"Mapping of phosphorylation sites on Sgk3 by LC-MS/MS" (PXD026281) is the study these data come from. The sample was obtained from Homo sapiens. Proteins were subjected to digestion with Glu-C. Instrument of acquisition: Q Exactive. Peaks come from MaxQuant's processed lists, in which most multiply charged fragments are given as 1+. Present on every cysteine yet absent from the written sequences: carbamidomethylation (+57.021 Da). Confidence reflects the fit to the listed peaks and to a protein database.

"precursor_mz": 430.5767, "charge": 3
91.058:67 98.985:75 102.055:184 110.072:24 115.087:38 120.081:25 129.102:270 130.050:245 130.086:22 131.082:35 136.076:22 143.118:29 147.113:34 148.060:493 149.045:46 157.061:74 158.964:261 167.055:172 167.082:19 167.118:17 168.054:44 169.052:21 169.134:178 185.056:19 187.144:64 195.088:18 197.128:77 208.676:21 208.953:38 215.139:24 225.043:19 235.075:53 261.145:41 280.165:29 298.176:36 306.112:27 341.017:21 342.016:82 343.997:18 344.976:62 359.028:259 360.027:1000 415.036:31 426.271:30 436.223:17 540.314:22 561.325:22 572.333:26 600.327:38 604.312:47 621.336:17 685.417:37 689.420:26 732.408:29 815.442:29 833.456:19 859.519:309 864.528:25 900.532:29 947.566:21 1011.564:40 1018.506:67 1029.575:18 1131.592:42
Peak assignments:
m/z 148.06: y(1)+ +E
m/z 261.15: y(2)+ +L
m/z 235.08: b(2)+ +M(ox)S
m/z 306.11: b(3)+ +A
m/z 604.31: b(6)+ +KGI
m/z 732.41: b(7)+ +K
m/z 1029.58: b(10)+ +PVT
m/z 130.05: y(1)-H2O+
m/z 540.31: b(6)-CH4SO+
m/z 864.53: b(9)-CH4SO+
m/z 1011.56: b(10)-H2O+
m/z 102.06: Imm-E
Best match: M(ox)SAKGIKPVTLE
Reliability: 0.99
Modified residues: oxidation on M1
Monoisotopic mass: 1288.7061 Da
Mass error: +1.7 ppm
Bonds covered: 6 of 11
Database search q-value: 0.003
From protein: 4-trimethylaminobutyraldehyde dehydrogenase (ALDH9A1, P49189)
Measured neutral mass: 1288.708 Da
Order taken from the database: M1-S2, K4-I6, P8-T10